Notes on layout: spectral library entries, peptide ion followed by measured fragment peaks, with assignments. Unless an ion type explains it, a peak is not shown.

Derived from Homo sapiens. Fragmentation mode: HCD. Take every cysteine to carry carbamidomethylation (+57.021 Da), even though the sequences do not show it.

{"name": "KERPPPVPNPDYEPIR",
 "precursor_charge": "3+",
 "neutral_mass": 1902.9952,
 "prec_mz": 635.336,
 "ions": [[175.12, 13, "y1"], [184.11, 9, "int. PN-28"], [212.10, 48, "int. PN"], [213.09, 11, "int. PD"], [304.68, 11, "b5(2+)"], [353.20, 28, "b6(2+)"], [385.25, 32, "y3"], [402.74, 17, "b7(2+)"], [414.24, 14, "b3"], [445.22, 34, "y7(2+)"], [451.26, 3, "b8(2+)"], [499.77, 3, "b9-17(2+)"], [514.29, 11, "y4"], [550.77, 10, "y9(2+)"], [677.36, 64, "y5"], [776.47, 62, "a7"], [792.38, 15, "y6"], [804.47, 68, "b7"], [889.43, 100, "y7"], [1003.48, 10, "y8"], [1015.56, 6, "b9"], [1016.57, 7, "b9+i"], [1100.53, 23, "y9"]]}
Reliability: very strong, 99%

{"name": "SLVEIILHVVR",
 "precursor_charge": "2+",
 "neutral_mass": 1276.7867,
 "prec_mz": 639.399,
 "ions": [[173.13, 67, "a2"], [175.12, 15, "y1"], [201.12, 100, "b2"], [229.12, 28, "int. VE"], [300.19, 15, "b3"], [342.20, 11, "int. LVE"], [373.25, 8, "y3"], [425.29, 11, "y7(2+)"], [429.23, 26, "b4"], [510.31, 42, "y4"], [539.34, 29, "y9(2+)"], [623.40, 52, "y5"], [736.48, 61, "y6"], [849.56, 48, "y7"], [978.61, 79, "y8"]]}
Reliability: very strong, 99%

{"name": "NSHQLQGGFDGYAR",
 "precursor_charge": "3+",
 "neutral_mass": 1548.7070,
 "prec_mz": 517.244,
 "ions": [[110.07, 38, "H immonium"], [120.08, 60, "F immonium"], [136.08, 9, "Y immonium"], [175.12, 16, "y1"], [225.10, 5, "b4-18(2+)"], [246.16, 12, "y2"], [263.10, 8, "int. FD"], [266.12, 6, "int. HQ"], [321.13, 8, "b3-18"], [339.14, 10, "b3"], [409.22, 9, "y3"], [449.19, 5, "b4-18"], [466.24, 100, "y4"], [467.20, 17, "b4"], [476.72, 7, "b9-17(2+)"], [563.26, 11, "b5-17"], [580.28, 24, "b5"], [581.27, 83, "y5"], [708.34, 5, "b6"], [728.34, 17, "y6"], [785.36, 17, "y7"], [805.36, 6, "b8-17"], [822.38, 13, "b8"], [842.38, 46, "y8"]]}
Reliability: very strong, 99%

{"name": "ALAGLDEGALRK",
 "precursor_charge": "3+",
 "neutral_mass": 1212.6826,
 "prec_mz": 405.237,
 "ions": [[84.05, 4, "E-18 immonium"], [84.08, 23, "K-17 immonium"], [86.10, 100, "L/I immonium"], [102.06, 4, "E immonium"], [129.07, 5, "int. AG"], [129.10, 30, "y1-18"], [130.09, 7, "y1-17"], [143.12, 14, "int. GL-28"], [147.11, 10, "y1"], [157.13, 64, "a2"], [171.11, 5, "int. GL"], [185.13, 22, "b2"], [242.15, 6, "int. LAG"], [286.14, 5, "int. GLD"], [328.20, 6, "y6-18(2+)"], [337.20, 5, "y6(2+)"], [357.18, 6, "int. AGLD"], [394.72, 6, "y7(2+)"], [451.26, 7, "y8(2+)"], [479.77, 15, "y9(2+)"], [515.29, 37, "y10(2+)"], [544.36, 22, "y5"], [673.40, 15, "y6"], [788.43, 23, "y7"]]}
Reliability: very strong, 99%